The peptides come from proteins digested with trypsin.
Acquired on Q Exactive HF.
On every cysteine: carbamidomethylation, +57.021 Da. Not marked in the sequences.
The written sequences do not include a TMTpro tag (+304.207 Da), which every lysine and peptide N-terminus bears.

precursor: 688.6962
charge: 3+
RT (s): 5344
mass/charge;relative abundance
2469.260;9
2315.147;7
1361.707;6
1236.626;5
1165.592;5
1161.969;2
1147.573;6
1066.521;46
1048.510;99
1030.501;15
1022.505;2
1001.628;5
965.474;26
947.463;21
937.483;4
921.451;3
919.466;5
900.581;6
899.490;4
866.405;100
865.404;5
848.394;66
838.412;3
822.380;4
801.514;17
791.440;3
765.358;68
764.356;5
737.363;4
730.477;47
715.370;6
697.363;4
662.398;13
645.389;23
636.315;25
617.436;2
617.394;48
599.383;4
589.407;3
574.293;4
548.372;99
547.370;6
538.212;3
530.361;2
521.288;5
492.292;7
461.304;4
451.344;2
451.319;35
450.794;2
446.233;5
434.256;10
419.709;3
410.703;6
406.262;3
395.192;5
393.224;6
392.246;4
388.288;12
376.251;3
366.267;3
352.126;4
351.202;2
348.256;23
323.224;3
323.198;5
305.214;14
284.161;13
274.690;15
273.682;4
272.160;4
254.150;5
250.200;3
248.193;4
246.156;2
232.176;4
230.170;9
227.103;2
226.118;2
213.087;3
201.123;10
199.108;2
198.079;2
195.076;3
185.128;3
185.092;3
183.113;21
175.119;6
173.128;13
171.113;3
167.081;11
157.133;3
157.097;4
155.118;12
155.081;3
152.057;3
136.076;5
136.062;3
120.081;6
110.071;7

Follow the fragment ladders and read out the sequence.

The precursor at m/z 688.6962, charge 3+, has a neutral mass of 2063.067 Da.

The y-ion series, read from the C-terminus, with a start of 19.018 (water plus a proton):
y1 451.319: +432.301 = K(+304.21)
y2 548.372: +97.053 = P
y3 715.370: +166.998 = S(+79.97)
y5 899.490: +184.120 = a gap that could be A + L/I
Step from the last y ion to MH+: 1164.58 = an open gap

Take a proton (1.007) as the start and read the b series from the N-terminus:
b1 434.256: +433.249 = E with the terminal +304.21
b2 521.288: +87.032 = S
b3 636.315: +115.027 = D
b4 765.358: +129.043 = E
b5 866.405: +101.047 = T
b6 965.474: +99.069 = V
b7 1066.521: +101.047 = T
b8 1165.592: +99.071 = V
b9 1236.626: +71.034 = A

Given the precursor mass, the b ion at 1236.626 and the y ion at 715.370 break bonds that are 113.09 apart: L/I

The peptide in the match is ESDETVTVALS[Phospho]PK, at 2063.068 Da by calculation. These steps cannot tell L from I.

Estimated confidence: high, 99%
Explained peaks: 866.405 is b5, 548.372 is y2, 1048.510 is b7-H2O, 765.358 is b4, 848.394 is b5-H2O, 617.394 is y3-H3PO4, 730.477 is y4-H3PO4, 1066.521 is b7, 451.319 is y1, 965.474 is b6, 636.315 is b3, 183.113 is internal TV-H2O, 947.463 is b6-H2O, 801.514 is y5-H3PO4, 274.690 is y2++, 305.214 is whole tag, 173.128 is internal TV-CO, 434.256 is b1, 201.123 is internal TV, 1147.573 is b8-H2O, 900.581 is y6-H3PO4, 715.370 is y3, 254.150 is internal TVA-H2O, 521.288 is b2, 1001.628 is y7-H3PO4, 1165.592 is b8, 1236.626 is b9, 737.363 is a4, 352.126 is internal ALS[Phospho], 272.160 is internal TVA, 697.363 is y3-H2O, 937.483 is a6, 899.490 is y5, 171.113 is internal VA, 838.412 is a5, 406.262 is a1, 185.128 is internal AL, 157.133 is internal AL-CO, 530.361 is y2-H2O, 450.794 is y6-H3PO4++